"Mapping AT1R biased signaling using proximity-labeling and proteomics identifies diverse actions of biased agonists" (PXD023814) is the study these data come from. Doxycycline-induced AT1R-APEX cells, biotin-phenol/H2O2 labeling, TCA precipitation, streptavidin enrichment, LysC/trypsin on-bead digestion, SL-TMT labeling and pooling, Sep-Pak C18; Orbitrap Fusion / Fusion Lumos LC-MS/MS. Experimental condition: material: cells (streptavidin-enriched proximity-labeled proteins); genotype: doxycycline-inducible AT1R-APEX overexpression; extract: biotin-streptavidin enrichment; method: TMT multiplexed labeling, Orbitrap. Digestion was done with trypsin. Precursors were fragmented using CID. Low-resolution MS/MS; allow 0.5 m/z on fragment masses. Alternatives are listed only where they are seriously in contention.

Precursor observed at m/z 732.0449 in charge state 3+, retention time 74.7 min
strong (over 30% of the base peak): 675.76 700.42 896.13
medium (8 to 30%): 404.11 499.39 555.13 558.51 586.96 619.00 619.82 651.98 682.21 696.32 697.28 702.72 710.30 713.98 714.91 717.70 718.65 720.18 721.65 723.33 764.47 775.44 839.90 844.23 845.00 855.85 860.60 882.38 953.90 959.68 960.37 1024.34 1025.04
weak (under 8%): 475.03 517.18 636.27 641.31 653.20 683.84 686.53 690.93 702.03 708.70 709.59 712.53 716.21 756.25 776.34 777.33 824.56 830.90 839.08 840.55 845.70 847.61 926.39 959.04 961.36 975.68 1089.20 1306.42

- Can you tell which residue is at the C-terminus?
  Glutamine (Q).

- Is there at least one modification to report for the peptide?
  Yes. Modification entry: a TMT 6/10/11-plex tag on the N-terminus.

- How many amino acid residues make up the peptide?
  Peptide length = 16 residues.

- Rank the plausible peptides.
  [+229.1629]-LHEEEIQELQAQIQEQ
ID confidence: confident

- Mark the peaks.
  y3 404.11; y4 517.18; b7²⁺ 555.13; b9²⁺ 675.76; y6 716.21; b11²⁺ 775.44; b12²⁺ 839.90; y7 844.23; b13²⁺ 896.13; y15²⁺ 926.39; b14²⁺ 960.37; b15²⁺ 1024.34

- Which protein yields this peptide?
  Vimentin (VIM, P08670), residues 237 to 252.

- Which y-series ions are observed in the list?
  y3, y4, y6, y7 and y15.

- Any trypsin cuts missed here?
  None present.

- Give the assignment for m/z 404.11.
  Peak m/z 404.11 -> y3: the last 3 residues (QEQ), charge 1+.